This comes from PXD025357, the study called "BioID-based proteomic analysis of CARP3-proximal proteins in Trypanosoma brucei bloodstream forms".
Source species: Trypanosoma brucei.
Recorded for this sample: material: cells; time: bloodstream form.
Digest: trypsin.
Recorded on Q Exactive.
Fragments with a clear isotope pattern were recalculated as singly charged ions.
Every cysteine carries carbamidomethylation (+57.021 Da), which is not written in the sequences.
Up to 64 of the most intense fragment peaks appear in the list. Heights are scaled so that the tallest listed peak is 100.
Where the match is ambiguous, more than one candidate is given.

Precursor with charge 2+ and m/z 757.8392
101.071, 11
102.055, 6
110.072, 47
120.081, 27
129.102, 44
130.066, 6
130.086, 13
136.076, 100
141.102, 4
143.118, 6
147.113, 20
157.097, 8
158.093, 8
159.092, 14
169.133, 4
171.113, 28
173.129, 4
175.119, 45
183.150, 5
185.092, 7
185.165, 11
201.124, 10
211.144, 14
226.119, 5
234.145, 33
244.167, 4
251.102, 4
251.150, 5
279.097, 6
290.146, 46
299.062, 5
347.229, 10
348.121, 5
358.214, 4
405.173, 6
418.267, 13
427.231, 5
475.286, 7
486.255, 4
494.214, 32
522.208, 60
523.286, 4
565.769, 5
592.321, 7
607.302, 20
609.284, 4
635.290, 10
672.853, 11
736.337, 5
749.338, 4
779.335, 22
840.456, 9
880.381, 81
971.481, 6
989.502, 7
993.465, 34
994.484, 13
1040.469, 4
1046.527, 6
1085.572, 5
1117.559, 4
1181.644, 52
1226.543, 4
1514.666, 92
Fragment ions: 101.071 is imm Q; 110.072 is imm H; 158.093 is y1-NH3; 159.092 is imm W; 175.119 is y1; 290.146 is y2; 405.173 is y3; 494.214 is a4; 522.208 is b4; 565.769 is y9++; 607.302 is a5; 609.284 is y10++; 635.290 is b5; 736.337 is b6; 779.335 is y6; 880.381 is y7; 993.465 is y8; 1514.666 is parent
Proposed sequence: [Gln->pyro-Glu]-QWSHLTTCIDDR
Confidence: 99%
Modifications: cyclisation to pyroglutamate on the N-terminus; Formula: C64H95N19O22S; Theoretical neutral mass: 1513.6620 Da; Precursor mass error: +1.2 ppm; Cleavages seen: 8 of 11; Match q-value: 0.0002; Protein's organism: Trypanosoma brucei; Stretches of unproven order: Q1-W2, T7-I9